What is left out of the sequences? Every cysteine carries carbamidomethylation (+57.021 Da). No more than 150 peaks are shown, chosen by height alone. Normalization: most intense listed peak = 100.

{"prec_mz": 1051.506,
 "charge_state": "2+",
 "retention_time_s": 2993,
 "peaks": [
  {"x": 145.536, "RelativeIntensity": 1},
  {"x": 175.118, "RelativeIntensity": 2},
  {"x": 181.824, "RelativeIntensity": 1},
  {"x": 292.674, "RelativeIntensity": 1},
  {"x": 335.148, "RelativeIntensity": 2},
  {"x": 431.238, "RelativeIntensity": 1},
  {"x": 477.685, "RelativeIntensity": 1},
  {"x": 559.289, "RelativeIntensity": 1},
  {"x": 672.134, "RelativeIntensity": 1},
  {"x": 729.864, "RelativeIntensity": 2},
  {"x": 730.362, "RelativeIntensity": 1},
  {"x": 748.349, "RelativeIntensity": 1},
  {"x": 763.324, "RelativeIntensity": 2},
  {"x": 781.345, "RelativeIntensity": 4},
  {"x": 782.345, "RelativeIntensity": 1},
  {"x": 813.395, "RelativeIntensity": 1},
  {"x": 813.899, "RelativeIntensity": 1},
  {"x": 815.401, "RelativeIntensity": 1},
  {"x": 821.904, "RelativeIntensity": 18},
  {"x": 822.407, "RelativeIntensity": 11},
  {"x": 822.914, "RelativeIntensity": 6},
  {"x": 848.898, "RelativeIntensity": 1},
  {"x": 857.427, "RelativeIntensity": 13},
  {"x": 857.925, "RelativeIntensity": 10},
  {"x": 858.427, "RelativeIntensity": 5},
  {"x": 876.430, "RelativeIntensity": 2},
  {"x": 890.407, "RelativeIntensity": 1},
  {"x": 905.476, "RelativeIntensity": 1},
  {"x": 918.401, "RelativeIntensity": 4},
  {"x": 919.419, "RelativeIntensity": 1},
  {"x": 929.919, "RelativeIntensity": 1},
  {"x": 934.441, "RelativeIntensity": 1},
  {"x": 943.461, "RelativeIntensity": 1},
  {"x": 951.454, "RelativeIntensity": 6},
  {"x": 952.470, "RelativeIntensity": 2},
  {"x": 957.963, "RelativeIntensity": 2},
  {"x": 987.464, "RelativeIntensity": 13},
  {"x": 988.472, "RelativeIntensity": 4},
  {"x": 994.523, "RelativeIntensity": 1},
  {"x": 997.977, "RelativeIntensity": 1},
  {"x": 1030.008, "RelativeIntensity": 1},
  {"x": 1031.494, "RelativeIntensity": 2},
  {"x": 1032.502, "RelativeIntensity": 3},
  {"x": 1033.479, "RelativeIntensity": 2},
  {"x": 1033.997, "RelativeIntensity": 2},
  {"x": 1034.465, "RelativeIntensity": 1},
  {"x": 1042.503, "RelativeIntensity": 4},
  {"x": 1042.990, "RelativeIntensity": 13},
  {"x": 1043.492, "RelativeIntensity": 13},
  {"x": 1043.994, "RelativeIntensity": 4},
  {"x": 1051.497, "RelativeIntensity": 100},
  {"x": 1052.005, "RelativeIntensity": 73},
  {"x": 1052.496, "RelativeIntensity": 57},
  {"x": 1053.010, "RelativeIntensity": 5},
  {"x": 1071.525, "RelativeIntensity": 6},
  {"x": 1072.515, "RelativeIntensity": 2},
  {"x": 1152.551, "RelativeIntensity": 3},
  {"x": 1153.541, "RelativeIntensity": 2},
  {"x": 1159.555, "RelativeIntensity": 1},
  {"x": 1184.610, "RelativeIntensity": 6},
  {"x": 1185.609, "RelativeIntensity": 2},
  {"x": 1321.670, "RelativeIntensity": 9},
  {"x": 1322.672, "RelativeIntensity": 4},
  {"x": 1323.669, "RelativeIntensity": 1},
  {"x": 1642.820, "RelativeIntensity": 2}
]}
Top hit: TSAEAPSHHLQQQQQQQR (0.99)
Chemical formula: C85H136N32O31; Calculated mass: 2101.0049 Da; Protein match: TBC1 domain family member 5 (TBC1D5, Q92609); Protein's organism: Homo sapiens; Neutral mass: 2100.997 Da; Residues the ladder does not order: T1-E4, P6-S7
Ions assigned: 175.118 [y1] | 431.238 [y3] | 559.289 [y4] | 729.864 [y11^2] | 730.362 [y11^2 13C] | 763.324 [b8-H2O] | 781.345 [b8] | 782.345 [b8 13C] | 813.395 [y13-NH3^2] | 813.899 [y13-NH3^2 13C] | 815.401 [y6] | 821.904 [y13^2] | 822.407 [y13^2 13C] | 822.914 [y13^2 13C2] | 848.898 [y14-NH3^2] | 857.427 [y14^2] | 857.925 [y14^2 13C] | 858.427 [y14^2 13C2] | 890.407 [a9] | 918.401 [b9] | 943.461 [y7] | 1031.494 [b10] | 1042.503 [p-H2O^2] | 1042.990 [p-NH3^2] | 1043.492 [p-NH3^2 13C] | 1043.994 [p-NH3^2 13C2] | 1071.525 [y8] | 1159.555 [b11] | 1184.610 [y9] | 1185.609 [y9 13C] | 1321.670 [y10] | 1322.672 [y10 13C] | 1323.669 [y10 13C2] | 1642.820 [y13]

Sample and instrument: This sample is of Homo sapiens origin. Conditions of this sample: material: glioblastoma cell line cells. Fragmentation mode: HCD.